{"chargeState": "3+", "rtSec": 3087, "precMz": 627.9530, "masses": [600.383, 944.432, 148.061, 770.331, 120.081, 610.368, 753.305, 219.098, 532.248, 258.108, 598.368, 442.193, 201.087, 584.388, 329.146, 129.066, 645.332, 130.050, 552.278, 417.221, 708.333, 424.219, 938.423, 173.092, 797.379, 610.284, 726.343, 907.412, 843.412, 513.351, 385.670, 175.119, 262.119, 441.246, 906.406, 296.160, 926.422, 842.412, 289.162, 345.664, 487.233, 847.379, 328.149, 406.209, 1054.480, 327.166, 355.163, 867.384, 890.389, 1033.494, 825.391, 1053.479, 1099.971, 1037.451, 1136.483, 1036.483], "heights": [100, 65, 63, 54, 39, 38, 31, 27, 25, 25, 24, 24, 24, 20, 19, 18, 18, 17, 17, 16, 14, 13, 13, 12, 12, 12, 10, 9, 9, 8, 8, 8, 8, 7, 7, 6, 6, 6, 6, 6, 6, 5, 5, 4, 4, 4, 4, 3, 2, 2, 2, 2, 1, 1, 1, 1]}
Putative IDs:
* AGEAPTENPAPPTQQSSAE, 0.99
Formula: C77H120N22O33
Calculated monoisotopic mass: 1880.8388 Da
Explained intensity: 51%
Bonds covered: 9 of 18
From protein: Y-box-binding protein 3 (YBX3, P16989)
Taxon: Homo sapiens
Precursor neutral mass: 1880.837 Da
Stretches of unproven order: A1-G2, P5-N8, P12-S17
Ion assignments:
129.066,b2
130.050,y1-H2O
148.061,y1
201.087,y2-H2O
219.098,y2
258.108,b3
296.160,int. PPT
327.166,int. PTQ
328.149,int. PTE
329.146,b4
355.163,int. GEAP
424.219,int. PPTQ
442.193,int. PTEN
552.278,int. PPTQQ
610.284,int. PTENPA
753.305,b8-NH3
770.331,b8
847.379,y8
867.384,b9
926.422,y9-H2O
938.423,b10
944.432,y9

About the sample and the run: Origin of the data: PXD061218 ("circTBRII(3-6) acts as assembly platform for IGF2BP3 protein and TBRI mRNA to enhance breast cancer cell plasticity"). organism=Homo sapiens. Experimental condition: strain: MDA-MB-231; material: cell lysate; extract: RNA pull-down with biotinylated antisense probe, on-bead tryptic digest. The proteins were cleaved with trypsin. Acquisition: HCD on Orbitrap Exploris 480.